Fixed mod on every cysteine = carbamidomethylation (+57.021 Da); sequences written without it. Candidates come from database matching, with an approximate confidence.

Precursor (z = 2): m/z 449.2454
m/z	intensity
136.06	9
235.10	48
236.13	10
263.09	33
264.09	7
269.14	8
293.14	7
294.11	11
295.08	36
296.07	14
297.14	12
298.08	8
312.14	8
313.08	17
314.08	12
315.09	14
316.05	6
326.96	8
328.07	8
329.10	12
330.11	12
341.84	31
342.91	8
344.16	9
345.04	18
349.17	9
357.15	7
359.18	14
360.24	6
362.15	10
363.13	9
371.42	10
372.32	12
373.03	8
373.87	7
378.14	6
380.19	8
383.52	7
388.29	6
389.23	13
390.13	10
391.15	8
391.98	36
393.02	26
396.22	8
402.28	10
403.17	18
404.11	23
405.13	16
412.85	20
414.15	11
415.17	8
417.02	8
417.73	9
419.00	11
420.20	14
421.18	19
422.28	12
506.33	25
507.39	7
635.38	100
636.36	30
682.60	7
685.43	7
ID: YVEFARL (90%)
Mods: none
Calculated mass: 896.4756 Da
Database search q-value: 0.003
Protein match: phosphoenolpyruvate carboxykinase (ATP) (TCDM_05454, V5BN69)
Location: 519-525
Order not shown by the fragments: Y1-V2, A5-L7
Ion assignments:
235.10 → a(2)
263.09 → b(2)
359.18 → y(3)
391.98 → b(3)
506.33 → y(4)
507.39 → y(4) isotope
635.38 → y(5)
636.36 → y(5) isotope

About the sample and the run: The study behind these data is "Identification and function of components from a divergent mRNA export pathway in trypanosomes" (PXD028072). The sample is from Trypanosoma cruzi Dm28c. Experimental condition: strain: Dm28c; genotype: wild type. Proteolysis was carried out with trypsin. Instrument used: LTQ Orbitrap XL ETD. The fragment scans are low resolution (about ±0.5 m/z).